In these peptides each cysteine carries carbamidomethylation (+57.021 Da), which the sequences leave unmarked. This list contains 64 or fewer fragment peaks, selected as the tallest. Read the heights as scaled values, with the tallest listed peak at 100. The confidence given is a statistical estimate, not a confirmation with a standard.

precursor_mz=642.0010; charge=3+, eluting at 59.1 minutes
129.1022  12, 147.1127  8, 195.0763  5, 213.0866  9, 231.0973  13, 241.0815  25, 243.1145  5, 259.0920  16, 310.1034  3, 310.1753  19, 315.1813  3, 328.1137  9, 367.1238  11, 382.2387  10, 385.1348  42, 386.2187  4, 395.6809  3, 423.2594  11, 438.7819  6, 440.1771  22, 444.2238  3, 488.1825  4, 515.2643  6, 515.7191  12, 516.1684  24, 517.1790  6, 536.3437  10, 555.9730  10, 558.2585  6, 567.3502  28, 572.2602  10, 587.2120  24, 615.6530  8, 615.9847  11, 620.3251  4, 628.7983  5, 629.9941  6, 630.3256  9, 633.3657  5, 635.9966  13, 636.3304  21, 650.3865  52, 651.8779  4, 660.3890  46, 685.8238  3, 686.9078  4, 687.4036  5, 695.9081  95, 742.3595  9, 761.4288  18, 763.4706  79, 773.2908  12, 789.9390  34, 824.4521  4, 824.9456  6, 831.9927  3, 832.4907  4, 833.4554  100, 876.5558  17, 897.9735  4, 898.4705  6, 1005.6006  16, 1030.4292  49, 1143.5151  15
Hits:
1. EESGMAWKEILNLLYK, 99%
Modifications: none
Calculated monoisotopic mass: 1922.9812 Da
Mass error: -0.0 ppm
Explained intensity: 86%
Bonds covered: 15 of 15
Neutral mass: 1922.981 Da
Order not shown by the fragments: none
Fragment assignments: 147.1127 is y_1 | 310.1753 is y_2 | 423.2594 is y_3 | 536.3437 is y_4 | 650.3865 is y_5 | 763.4706 is y_6 | 382.2387 is y_6^2 | 876.5558 is y_7 | 438.7819 is y_7^2 | 1005.6006 is y_8 | 567.3502 is y_9^2 | 660.3890 is y_10^2 | 695.9081 is y_11^2 | 761.4288 is y_12^2 | 789.9390 is y_13^2 | 833.4554 is y_14^2 | 555.9730 is y_14^3 | 897.9735 is y_15^2 | 259.0920 is b_2 | 129.1022 is y_1-H2O | 633.3657 is y_5-NH3 | 651.8779 is y_10-NH3^2 | 686.9078 is y_11-H2O^2 | 824.4521 is y_14-H2O^2 | 824.9456 is y_14-NH3^2 | 241.0815 is b_2-H2O | 328.1137 is b_3-H2O | 385.1348 is b_4-H2O | 587.2120 is b_6-H2O | 773.2908 is b_7-H2O | 1030.4292 is b_9-H2O | 515.7191 is b_9-H2O^2 | 1143.5151 is b_10-H2O | 572.2602 is b_10-H2O^2 | 628.7983 is b_11-H2O^2 | 685.8238 is b_12-H2O^2 | 742.3595 is b_13-H2O^2 | 231.0973 is a_2 | 635.9966 is p-H2O^3 | 636.3304 is p-NH3^3 | 315.1813 is WK internal | 386.2187 is AWK internal | 444.2238 is WKE internal | 515.2643 is AWKE internal | 687.4036 is y_11-H2O^2+i | 898.4705 is y_15^2+i

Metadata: Sample details: run type: standard. Fragmentation: HCD. No biological sample was used; the peptides were synthesised.